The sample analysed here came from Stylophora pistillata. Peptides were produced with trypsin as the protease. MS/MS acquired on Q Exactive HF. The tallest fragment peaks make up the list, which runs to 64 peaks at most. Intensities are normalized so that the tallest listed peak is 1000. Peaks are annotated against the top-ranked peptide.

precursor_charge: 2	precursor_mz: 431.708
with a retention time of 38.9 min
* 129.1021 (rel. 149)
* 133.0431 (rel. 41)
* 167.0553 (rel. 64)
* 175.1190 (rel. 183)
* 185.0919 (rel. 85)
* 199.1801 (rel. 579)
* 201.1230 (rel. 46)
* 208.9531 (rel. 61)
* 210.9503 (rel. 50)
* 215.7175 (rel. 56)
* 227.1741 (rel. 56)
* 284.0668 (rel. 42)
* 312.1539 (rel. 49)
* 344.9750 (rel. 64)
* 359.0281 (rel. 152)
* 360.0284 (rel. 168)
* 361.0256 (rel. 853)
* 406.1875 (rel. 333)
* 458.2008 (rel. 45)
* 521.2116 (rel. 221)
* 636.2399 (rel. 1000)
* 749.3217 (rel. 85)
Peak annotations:
- y1, 175.12
- y3, 406.19
- y4, 521.21
- y5, 636.24
- y6, 749.32
- b2, 227.17
- a2, 199.18
- Imm-C(cam), 133.04
Shortlist:
1) LIDDAC[+57.0215]R (confident)
Modified residues: carbamidomethylation on C6
Theoretical neutral mass: 861.4015 Da
Matched intensity: 57%
Cleavages seen: 5 of 6
Protein match: C3/C5 convertase (C3, A0A2B4SDG2)
Location: 2437-2443
Species: Stylophora pistillata